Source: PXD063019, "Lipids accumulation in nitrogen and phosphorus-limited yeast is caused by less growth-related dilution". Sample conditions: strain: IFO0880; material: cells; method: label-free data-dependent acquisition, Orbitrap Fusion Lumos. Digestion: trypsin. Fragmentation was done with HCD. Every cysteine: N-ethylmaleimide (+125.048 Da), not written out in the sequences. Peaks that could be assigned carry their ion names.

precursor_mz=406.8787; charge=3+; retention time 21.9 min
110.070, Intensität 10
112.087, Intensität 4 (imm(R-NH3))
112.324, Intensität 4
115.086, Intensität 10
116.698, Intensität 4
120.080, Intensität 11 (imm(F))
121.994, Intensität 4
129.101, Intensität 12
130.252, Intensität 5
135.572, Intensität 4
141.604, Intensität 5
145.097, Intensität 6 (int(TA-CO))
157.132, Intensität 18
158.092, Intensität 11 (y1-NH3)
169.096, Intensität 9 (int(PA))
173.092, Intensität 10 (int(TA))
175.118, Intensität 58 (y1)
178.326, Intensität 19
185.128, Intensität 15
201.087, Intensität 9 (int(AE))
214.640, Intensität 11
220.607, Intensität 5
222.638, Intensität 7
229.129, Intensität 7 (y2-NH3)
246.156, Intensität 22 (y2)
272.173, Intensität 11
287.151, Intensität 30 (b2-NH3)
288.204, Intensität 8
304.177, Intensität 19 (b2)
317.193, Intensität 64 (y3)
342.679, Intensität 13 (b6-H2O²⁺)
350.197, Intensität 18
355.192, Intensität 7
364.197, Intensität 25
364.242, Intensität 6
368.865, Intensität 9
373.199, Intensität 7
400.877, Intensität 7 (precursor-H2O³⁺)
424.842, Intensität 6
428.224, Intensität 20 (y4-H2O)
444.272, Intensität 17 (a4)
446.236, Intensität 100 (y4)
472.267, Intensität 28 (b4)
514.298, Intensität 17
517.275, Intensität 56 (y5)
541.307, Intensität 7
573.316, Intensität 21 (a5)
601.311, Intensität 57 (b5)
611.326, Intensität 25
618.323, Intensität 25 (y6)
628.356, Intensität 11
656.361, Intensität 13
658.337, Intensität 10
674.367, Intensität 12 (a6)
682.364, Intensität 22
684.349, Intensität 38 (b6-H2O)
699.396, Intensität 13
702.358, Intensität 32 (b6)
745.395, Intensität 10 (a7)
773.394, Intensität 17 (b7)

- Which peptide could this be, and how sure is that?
  FRPAETAEAAR (confidence 99%)

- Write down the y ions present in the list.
  y1, y2, y3, y4, y5 and y6.

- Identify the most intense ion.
  Ion: y4. m/z: 446.236. Corresponds to the last 4 residues (EAAR), charge 1+.

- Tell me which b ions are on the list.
  b2, b4, b5, b6 and b7.